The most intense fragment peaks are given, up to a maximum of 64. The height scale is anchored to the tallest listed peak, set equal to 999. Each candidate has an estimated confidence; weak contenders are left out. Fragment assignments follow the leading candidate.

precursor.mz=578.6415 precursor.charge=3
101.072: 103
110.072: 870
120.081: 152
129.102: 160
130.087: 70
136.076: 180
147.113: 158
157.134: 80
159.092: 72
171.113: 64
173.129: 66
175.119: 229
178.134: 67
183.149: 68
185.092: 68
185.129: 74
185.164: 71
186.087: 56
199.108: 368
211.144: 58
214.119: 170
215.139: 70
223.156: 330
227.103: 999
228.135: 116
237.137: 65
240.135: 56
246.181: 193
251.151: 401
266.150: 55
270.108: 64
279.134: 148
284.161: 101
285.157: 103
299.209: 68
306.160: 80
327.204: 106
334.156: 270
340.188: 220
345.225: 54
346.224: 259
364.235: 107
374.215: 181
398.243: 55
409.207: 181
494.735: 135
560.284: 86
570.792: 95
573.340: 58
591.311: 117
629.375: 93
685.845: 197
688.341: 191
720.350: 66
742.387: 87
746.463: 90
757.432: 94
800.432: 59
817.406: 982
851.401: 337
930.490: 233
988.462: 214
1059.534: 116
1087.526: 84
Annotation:
imm. H 110.072
b2 251.151
y7 851.401
a2 223.156
b3-H2O 346.224
y1 175.119
y8 988.462
y12++ 685.845
y6 688.341
y3 374.215
imm. Y 136.076
y8++ 494.735
b3 364.235
imm. Q 101.072
PSV internal 284.161
b6-H2O 629.375
b7 746.463
y13++ 742.387
y5 560.284
y9 1087.526
PSV-H2O internal 266.150
Top hit: HLLPSVVHYQADAQR (prob. 0.99)
Matched intensity: 40%
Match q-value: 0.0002
Order not fixed by the main ion series: H1-L2, P4-V6, A11-D12, A13-Q14

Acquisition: Proteins were cut into peptides with trypsin. Instrument | Q Exactive.